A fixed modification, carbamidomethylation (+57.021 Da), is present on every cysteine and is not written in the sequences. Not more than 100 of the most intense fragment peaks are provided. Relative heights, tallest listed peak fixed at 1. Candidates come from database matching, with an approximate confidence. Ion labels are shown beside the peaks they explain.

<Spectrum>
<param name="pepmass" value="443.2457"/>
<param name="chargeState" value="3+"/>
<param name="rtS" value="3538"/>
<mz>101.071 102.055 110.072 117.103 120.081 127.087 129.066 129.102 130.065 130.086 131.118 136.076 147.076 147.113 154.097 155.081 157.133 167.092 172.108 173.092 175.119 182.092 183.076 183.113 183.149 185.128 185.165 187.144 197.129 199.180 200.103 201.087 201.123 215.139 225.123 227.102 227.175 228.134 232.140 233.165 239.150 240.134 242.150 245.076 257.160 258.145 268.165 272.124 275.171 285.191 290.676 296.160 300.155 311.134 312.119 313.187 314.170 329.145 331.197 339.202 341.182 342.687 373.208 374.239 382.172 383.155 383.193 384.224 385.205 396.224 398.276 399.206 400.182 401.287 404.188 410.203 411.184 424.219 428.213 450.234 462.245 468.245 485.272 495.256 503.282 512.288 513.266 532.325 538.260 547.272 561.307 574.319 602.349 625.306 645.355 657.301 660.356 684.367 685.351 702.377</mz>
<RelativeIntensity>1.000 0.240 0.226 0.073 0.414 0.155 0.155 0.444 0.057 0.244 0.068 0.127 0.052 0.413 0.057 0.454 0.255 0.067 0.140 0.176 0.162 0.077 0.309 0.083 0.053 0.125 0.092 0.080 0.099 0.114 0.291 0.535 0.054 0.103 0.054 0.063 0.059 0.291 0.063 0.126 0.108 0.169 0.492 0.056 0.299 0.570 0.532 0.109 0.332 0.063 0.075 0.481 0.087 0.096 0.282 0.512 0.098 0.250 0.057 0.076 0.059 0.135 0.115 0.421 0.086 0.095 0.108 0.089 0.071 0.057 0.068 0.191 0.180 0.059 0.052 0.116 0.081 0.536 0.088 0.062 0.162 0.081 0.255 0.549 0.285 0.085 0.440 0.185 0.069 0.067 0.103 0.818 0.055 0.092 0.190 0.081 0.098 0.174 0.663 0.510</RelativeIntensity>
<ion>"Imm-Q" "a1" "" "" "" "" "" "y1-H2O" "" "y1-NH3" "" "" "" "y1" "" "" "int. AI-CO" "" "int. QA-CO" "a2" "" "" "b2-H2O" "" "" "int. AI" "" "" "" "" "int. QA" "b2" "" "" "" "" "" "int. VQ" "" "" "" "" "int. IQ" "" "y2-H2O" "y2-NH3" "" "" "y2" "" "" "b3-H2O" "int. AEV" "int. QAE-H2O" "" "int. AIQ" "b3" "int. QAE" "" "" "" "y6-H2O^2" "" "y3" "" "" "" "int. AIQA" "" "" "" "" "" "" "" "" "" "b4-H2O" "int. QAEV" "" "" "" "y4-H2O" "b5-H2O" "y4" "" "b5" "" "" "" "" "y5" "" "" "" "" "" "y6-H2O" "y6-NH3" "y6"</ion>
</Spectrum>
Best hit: EAIQAIQAEVQK (high)
Chemical formula: C57H98N16O20
Calculated monoisotopic mass: 1326.7143 Da
Mass error: +0.7 ppm
Bonds covered: 9 of 11
Protein's organism: Dicentrarchus labrax
Observed mass: 1326.715 Da

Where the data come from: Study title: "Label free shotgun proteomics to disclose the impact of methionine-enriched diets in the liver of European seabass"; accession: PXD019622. Organism: Dicentrarchus labrax. Proteins were digested with trypsin. The instrument used was Q Exactive.